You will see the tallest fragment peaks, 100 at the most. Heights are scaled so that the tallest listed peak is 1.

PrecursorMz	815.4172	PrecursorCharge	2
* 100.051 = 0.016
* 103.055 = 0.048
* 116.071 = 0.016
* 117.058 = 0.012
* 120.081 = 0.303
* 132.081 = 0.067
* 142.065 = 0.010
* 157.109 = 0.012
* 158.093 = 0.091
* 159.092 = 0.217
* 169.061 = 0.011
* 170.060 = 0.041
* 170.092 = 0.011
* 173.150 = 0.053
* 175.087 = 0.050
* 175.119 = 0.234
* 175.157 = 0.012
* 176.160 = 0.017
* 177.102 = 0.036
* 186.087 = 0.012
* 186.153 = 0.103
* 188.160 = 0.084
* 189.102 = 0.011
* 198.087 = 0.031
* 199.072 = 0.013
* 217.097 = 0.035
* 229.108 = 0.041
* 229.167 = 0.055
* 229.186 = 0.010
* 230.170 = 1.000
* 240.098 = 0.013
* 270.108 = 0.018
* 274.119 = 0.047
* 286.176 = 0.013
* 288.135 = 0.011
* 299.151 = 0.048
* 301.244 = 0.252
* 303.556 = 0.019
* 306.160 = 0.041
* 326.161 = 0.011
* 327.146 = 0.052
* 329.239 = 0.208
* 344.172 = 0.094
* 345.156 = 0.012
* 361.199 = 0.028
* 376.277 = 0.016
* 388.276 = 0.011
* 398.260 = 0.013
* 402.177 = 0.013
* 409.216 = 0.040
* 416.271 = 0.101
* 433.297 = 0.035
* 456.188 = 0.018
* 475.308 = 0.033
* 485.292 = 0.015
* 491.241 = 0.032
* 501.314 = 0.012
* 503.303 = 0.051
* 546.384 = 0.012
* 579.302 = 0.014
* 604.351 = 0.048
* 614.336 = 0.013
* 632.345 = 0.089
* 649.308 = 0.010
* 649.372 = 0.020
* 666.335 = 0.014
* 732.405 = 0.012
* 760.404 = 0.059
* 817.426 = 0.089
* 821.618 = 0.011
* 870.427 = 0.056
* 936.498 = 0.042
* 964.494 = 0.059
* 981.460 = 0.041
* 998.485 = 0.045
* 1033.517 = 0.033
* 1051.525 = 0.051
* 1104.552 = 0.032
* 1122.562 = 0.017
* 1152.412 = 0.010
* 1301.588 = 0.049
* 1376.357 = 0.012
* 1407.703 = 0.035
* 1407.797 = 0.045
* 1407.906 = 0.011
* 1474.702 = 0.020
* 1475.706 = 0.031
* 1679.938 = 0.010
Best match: (tmt)-VSSEQGFSAFWR
Conf.: 99%
Theoretical neutral mass: 1628.8150 Da
Mass error: +3.0 ppm
Share of listed intensity explained: 71%
Precursor neutral mass: 1628.820 Da
Peak identities: imm(F) at 120.08, y1-H2O+ at 157.11, y1-NH3+ at 158.09, imm(W) at 159.09, y1+ at 175.12, internal QG at 186.09, intact tag at 230.17, a1+ at 301.24, b1+ at 329.24, y2-NH3+ at 344.17, y2+ at 361.20, a2+ at 388.28, b2-H2O+ at 398.26, b2+ at 416.27, a3+ at 475.31, b3-H2O+ at 485.29, y3-NH3+ at 491.24, b3+ at 503.30, y4+ at 579.30, a4+ at 604.35, b4-H2O+ at 614.34, b4+ at 632.35, y5-NH3+ at 649.31, y5+ at 666.34, a5+ at 732.41, b5+ at 760.40, b6+ at 817.43, y7+ at 870.43, a7+ at 936.50, b7+ at 964.49, y8-NH3+ at 981.46, y8+ at 998.49, b8-H2O+ at 1033.52, b8+ at 1051.53, b9-H2O+ at 1104.55, b9+ at 1122.56, y11+ at 1301.59

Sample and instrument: Source organism: Emiliania huxleyi. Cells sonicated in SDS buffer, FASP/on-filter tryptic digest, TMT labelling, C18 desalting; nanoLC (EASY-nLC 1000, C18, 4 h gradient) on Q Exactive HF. Digestion enzyme: trypsin. Measured on Q Exactive HF (HCD).